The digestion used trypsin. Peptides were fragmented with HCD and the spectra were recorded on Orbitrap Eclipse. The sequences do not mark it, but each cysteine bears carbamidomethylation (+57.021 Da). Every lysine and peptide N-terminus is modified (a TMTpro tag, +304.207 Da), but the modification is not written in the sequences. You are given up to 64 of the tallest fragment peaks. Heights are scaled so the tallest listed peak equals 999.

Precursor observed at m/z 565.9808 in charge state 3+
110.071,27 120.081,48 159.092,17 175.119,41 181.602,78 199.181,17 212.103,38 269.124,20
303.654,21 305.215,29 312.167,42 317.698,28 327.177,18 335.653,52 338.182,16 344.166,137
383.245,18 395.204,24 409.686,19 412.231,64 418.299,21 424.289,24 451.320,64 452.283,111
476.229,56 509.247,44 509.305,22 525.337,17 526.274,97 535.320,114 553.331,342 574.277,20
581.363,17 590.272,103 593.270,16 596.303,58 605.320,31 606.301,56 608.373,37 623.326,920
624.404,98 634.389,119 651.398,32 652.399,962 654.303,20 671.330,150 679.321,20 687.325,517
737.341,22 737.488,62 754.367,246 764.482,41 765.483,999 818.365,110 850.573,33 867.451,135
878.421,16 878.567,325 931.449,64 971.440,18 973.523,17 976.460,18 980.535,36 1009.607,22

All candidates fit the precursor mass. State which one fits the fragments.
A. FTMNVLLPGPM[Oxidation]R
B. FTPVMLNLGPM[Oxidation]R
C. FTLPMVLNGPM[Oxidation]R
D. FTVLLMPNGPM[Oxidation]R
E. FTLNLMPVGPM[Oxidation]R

FTVLLMPNGPM[Oxidation]R, option D.

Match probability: 99%
Peak annotations:
175.119,y1
476.229,y4
590.272,y5
687.325,y6
344.166,y6++
818.365,y7
409.686,y7++
931.449,y8
452.283,b1
553.331,b2
652.399,b3
765.483,b4
878.567,b5
1009.607,b6
412.231,y4-CH4SO
526.274,y5-CH4SO
623.326,y6-CH4SO
312.167,y6-CH4SO++
335.653,y6-NH3++
754.367,y7-CH4SO
867.451,y8-CH4SO
980.535,y9-CH4SO
535.320,b2-H2O
634.389,b3-H2O
424.289,a1
525.337,a2
624.404,a3
737.488,a4
850.573,a5
212.103,internal PN
269.124,internal PNG
120.081,Imm-F
305.215,whole tag